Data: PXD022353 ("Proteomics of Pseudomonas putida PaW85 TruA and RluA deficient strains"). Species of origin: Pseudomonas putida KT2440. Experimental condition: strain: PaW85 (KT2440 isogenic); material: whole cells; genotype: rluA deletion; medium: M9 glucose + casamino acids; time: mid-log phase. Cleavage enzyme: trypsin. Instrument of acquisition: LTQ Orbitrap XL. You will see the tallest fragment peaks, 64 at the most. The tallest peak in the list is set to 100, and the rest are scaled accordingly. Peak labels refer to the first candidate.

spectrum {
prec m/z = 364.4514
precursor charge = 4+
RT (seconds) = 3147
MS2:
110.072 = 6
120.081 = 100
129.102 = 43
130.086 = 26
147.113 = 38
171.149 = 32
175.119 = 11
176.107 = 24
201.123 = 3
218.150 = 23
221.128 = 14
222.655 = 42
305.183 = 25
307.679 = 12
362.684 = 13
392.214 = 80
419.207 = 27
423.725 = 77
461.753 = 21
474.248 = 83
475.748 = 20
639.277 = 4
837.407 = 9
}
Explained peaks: y1 = 147.113 | y2 = 218.150 | y3 = 305.183 | y4 = 392.214 | b7 = 837.407 | b7 2+ = 419.207 | b8 2+ = 475.748 | y1-H2O = 129.102 | y1-NH3 = 130.086 | y2-NH3 = 201.123 | a2 = 171.149 | imm H = 110.072
Call: VVHKEEDLISSAK
Match probability: 0.99
Modifications: none
Formula: C63H107N17O22
Mass error: -0.8 ppm
Intensity explained: 45%
Protein's organism: Pseudomonas putida
Neutral mass: 1453.776 Da
Stretches of unproven order: V1-D7